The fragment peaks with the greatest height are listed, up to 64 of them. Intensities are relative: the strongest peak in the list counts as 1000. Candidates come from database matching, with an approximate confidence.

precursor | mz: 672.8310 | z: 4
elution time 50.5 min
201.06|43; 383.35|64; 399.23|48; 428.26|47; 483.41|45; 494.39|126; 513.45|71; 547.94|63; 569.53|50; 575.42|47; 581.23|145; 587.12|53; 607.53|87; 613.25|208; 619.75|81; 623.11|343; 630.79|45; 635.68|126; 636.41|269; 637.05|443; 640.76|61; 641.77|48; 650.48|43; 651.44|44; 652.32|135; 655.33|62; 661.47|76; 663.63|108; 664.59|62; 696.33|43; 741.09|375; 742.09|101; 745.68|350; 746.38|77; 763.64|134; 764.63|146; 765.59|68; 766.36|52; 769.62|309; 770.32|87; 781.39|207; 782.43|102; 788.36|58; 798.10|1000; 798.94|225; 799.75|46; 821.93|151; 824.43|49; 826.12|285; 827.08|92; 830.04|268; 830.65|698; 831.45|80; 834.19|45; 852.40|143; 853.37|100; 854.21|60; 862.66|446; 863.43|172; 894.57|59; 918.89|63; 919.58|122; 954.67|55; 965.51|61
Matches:
- AEPTPDGIAIEGGPIGGGEVYSHGDHR, probability 90%
PTMs: none
Calculated monoisotopic mass: 2687.2576 Da
Precursor error: +13.9 ppm
Share of listed intensity explained: 41%
Bonds covered: 9 of 26
Neutral mass: 2687.295 Da
Residues the ladder does not order: A1-E2, P3-T4, P5-I8, P14-I15, G16-R27
Assigned peaks: {"b2": 201.06, "b4": 399.23, "y14+++": 494.39, "y18+++": 613.25, "y12++": 635.68, "y19+++": 637.05, "y14++": 741.09, "y15++": 769.62, "b8": 781.39, "b8 iso1": 782.43, "y16++": 798.10, "b9": 852.40, "b9 iso1": 853.37, "y17++": 862.66, "y18++": 918.89, "y19++": 954.67, "b10": 965.51}

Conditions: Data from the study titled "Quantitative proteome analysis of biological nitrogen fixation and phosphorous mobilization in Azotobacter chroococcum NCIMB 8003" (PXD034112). Cells washed in phosphate buffer, sonicated, proteins precipitated with 2D Clean-Up kit, resuspended in urea buffer; label-free LC-MS/MS on Orbitrap Fusion. Protease for the digest: trypsin. Acquisition details: instrument Orbitrap Fusion, fragmentation CID. Fragments were measured at unit resolution, so match them within 0.5 m/z.